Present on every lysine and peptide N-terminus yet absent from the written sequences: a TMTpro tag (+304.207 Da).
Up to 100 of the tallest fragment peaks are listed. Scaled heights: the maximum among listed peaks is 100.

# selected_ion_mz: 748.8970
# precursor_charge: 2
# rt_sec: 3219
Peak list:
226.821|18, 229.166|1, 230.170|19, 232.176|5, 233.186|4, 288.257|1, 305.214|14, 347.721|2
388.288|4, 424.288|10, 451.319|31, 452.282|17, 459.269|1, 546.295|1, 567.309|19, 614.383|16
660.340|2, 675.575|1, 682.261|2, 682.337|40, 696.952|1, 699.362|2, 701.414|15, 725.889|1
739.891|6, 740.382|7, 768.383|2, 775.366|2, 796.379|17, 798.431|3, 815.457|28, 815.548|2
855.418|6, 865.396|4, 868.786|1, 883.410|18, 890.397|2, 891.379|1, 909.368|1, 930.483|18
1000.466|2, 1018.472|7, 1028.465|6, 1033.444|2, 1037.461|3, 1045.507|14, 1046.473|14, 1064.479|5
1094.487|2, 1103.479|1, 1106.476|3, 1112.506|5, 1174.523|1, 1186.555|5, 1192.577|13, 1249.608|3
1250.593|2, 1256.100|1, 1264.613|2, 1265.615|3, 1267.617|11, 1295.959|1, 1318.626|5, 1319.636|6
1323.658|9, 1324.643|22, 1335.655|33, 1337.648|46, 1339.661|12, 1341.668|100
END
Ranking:
1. FDDNSYK - 99%
Formula: C55[13C]14H103N11[15N]4O21 | Theoretical neutral mass: 1495.7804 Da | Bond coverage: 6 of 6 | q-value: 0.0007 | Residues the ladder does not order: none
Peak identities:
451.319 → y1
614.383 → y2
701.414 → y3
815.457 → y4
930.483 → y5
1045.507 → y6
452.282 → b1
567.309 → b2
682.337 → b3
796.379 → b4
883.410 → b5
1046.473 → b6
798.431 → y4-NH3
865.396 → b5-H2O
1028.465 → b6-H2O
424.288 → a1
768.383 → a4
855.418 → a5
1018.472 → a6
739.891 → precursor-H2O^2
740.382 → precursor-NH3^2
305.214 → whole tag

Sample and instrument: Protein digestion was performed with trypsin. The peptides were measured on Orbitrap Fusion Lumos.